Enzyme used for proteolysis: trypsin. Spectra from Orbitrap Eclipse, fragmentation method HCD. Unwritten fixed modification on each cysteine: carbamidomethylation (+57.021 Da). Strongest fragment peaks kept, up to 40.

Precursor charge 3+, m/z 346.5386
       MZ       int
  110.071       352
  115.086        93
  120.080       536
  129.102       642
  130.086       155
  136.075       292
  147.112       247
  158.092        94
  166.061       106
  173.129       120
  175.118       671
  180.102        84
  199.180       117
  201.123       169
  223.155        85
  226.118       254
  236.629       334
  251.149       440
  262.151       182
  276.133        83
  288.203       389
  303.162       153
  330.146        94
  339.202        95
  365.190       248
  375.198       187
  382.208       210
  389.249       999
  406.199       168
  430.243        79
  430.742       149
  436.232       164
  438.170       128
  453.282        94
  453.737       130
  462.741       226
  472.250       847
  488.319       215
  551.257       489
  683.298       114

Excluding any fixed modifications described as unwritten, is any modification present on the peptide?
Negative.

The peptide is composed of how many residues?
9 amino acid residues.

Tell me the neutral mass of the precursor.
Subtract 1.00728 from the m/z and multiply the result by 3: 1036.594 Da.

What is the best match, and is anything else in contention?
#1 VKPQIPAER: very likely, 90%

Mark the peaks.
472.250 [y_4], 175.118 [y_1], 236.629 [y_4^2], 375.198 [y_3], 339.202 [internal PQI], 453.282 [b_4], 158.092 [y_1-NH3]
Likely interfering peptide: IHNADVTLR (3+), giving 251.149 [b_2], 288.203 [y_2], 365.190 [b_3], 389.249 [y_3], 436.232 [b_4], 488.319 [y_4], 551.257 [b_5]